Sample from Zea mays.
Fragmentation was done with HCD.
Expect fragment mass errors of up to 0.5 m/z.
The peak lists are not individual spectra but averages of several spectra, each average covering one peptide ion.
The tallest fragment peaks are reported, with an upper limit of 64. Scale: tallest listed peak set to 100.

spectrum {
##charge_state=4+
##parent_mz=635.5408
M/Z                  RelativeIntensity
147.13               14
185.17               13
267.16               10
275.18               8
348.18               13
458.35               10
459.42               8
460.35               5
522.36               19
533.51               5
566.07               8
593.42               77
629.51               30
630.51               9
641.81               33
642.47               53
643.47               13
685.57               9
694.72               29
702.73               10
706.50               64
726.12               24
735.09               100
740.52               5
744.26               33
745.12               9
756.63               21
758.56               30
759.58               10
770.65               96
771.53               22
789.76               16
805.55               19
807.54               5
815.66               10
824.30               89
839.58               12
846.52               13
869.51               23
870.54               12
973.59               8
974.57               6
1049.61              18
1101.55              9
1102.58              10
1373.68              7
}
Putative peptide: VLHFHNNM[+15.9949]TGDEGAMYIAEM[+15.9949]VK
Assignment confidence: highly likely
Intensity explained: 49%
Bonds covered: 9 of 21
Order not shown by the fragments: V1-N7, M8-D11, E12-G13, E19-V21
Labelled peaks: y1+ = 147.13 | y4+ = 522.36 | y5+ = 593.42 | y6+ = 706.50 | y7+ = 869.51 | y11++ = 629.51 | y15++ = 839.58 | b11++ = 641.81 | b13++ = 735.09 | b14++ = 770.65 | b13-H2O++ = 726.12 | a2+ = 185.17 | y7+ M+1 = 870.54